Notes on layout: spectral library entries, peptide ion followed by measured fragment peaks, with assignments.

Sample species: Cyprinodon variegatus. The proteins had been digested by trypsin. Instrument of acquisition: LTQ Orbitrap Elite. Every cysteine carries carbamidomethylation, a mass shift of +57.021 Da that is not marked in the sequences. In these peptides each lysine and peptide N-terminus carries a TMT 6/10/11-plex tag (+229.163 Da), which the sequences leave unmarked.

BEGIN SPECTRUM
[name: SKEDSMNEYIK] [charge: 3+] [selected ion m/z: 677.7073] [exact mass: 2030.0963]
m/z (Th) | Intensity | ion
110.071 | 1 | 
132.142 | 2 | 
136.076 | 7 | imm(Y)
155.126 | 1 | 
173.150 | 3 | 
175.157 | 1 | 
186.153 | 3 | 
188.160 | 2 | 
222.157 | 3 | 
230.170 | 40 | cleaved tag
244.092 | 3 | 
249.160 | 1 | 
251.248 | 67 | 
253.242 | 75 | 
255.249 | 100 | 
255.261 | 56 | 
257.255 | 47 | 
257.268 | 56 | 
261.269 | 38 | 
289.207 | 2 | a1
311.239 | 3 | 
317.203 | 3 | b1
323.736 | 2 | 
330.270 | 1 | 
334.244 | 1 | 
337.733 | 1 | b2(2+)
351.311 | 2 | 
376.276 | 25 | y1
388.257 | 2 | 
407.157 | 1 | internal NEY
410.767 | 2 | 
429.088 | 2 | 
437.286 | 2 | 
441.312 | 4 | 
459.267 | 2 | 
463.307 | 1 | 
489.360 | 13 | y2
519.336 | 1 | 
620.388 | 1 | 
652.423 | 11 | y3
672.027 | 2 | parent-NH3(3+)
674.456 | 1 | b2
675.846 | 1 | 
689.359 | 1 | internal KEDS
761.403 | 5 | 
763.411 | 6 | 
781.463 | 5 | y4
803.498 | 6 | b3
818.425 | 2 | 
822.435 | 1 | 
846.545 | 6 | 
850.437 | 2 | 
895.509 | 3 | y5
918.530 | 52 | b4
954.481 | 2 | 
963.464 | 1 | 
977.567 | 8 | a5
979.477 | 1 | 
981.481 | 1 | 
1005.547 | 15 | b5
1026.540 | 2 | y6
1093.506 | 4 | 
1095.520 | 1 | 
1097.515 | 2 | 
1108.607 | 11 | a6
1113.569 | 4 | y7
1136.593 | 12 | b6
1196.569 | 1 | 
1198.568 | 1 | 
1205.617 | 2 | 
1208.530 | 1 | 
1222.537 | 2 | 
1222.648 | 10 | a7
1224.558 | 5 | 
1232.631 | 2 | b7-H2O
1250.629 | 33 | b7
1351.680 | 25 | a8
1362.674 | 3 | b8-NH3
1379.683 | 32 | b8
1380.669 | 2 | 
1387.613 | 3 | 
1497.716 | 2 | 
1514.746 | 6 | a9
1542.741 | 6 | b9
1542.769 | 1 | 
1559.733 | 1 | 
1700.794 | 1 | 
1704.821 | 2 | 
1715.823 | 1 | 
1716.824 | 4 | 
1718.811 | 2 | 
1719.826 | 3 | 
1722.846 | 4 | 
1801.929 | 3 | 
1856.955 | 3 | 
1858.932 | 4 | 
1873.958 | 5 | 
1875.986 | 15 | 
1950.994 | 1 | 
2031.092 | 9 | parent
END SPECTRUM
Confidence in the match: firm

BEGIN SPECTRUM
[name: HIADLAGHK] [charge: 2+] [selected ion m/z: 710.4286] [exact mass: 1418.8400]
m/z (Th) | Intensity | ion
110.071 | 2 | imm(H)
173.149 | 3 | 
176.160 | 1 | 
186.153 | 1 | 
188.160 | 1 | 
230.170 | 26 | cleaved tag
251.248 | 23 | 
255.248 | 24 | 
255.261 | 16 | 
257.255 | 11 | 
257.268 | 6 | 
261.268 | 5 | 
273.213 | 1 | 
284.135 | 1 | 
339.234 | 3 | a1
349.306 | 1 | 
358.219 | 1 | 
367.229 | 16 | b1
376.276 | 7 | y1
421.934 | 2 | 
429.089 | 9 | 
439.588 | 1 | 
444.287 | 4 | 
444.312 | 3 | 
444.560 | 8 | 
444.596 | 52 | 
445.628 | 100 | 
480.313 | 5 | b2
513.334 | 2 | y2
551.352 | 2 | b3
570.356 | 5 | y3
574.296 | 1 | 
574.471 | 1 | 
641.392 | 5 | y4
666.377 | 10 | b4
686.912 | 1 | 
754.474 | 6 | y5
771.163 | 1 | 
774.655 | 1 | 
778.334 | 1 | 
779.460 | 3 | b5
815.413 | 1 | 
850.496 | 1 | b6
869.505 | 1 | y6
907.513 | 2 | b7
913.793 | 1 | 
940.536 | 5 | y7
949.012 | 1 | 
959.300 | 1 | 
1105.374 | 1 | 
1260.179 | 2 | 
1262.704 | 2 | 
1263.719 | 4 | 
1419.845 | 5 | parent
END SPECTRUM
Confidence in the match: firm